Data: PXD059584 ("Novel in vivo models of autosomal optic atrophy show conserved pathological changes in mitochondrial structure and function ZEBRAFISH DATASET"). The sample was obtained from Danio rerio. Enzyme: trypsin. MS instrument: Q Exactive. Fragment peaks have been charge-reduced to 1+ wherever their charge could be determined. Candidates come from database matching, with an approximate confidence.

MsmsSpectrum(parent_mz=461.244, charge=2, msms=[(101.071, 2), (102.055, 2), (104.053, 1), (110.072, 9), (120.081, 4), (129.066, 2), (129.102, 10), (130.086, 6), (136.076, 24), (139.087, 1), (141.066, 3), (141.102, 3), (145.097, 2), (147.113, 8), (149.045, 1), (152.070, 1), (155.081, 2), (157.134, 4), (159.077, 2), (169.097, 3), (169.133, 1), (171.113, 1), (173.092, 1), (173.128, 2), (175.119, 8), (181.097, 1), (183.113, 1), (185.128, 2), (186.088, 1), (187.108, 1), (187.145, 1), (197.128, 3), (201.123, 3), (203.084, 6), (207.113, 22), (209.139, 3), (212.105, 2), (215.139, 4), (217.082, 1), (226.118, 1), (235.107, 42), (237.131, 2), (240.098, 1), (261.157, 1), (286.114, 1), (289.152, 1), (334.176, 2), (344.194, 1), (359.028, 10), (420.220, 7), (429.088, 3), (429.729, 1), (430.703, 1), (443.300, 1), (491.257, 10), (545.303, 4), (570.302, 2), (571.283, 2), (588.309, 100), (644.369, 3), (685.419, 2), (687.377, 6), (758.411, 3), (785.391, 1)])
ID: YAVPAGSTR
Estimated probability: 99%
Other contenders: none
PTMs: none; Elemental formula: C40H64N12O13; Theoretical neutral mass: 920.4716 Da; Bonds covered: 6 of 8; Protein's organism: Danio rerio; Neutral mass: 920.473 Da; Cleavage: one end was not made by the enzyme
What each peak is:
588.309 → y6
235.107 → b2
136.076 → immonium Y
207.113 → a2
491.257 → y5
175.119 → y1
420.220 → y4
687.377 → y7
197.128 → int(VP)
141.102 → int(PA-CO)
758.411 → y8
169.097 → int(PA)
571.283 → y6-NH3
101.071 → int(AG-CO)
570.302 → y6-H2O
129.066 → int(AG)
334.176 → b3
226.118 → int(PAG)
171.113 → int(AV)
169.133 → int(VP-CO)
344.194 → y7 2+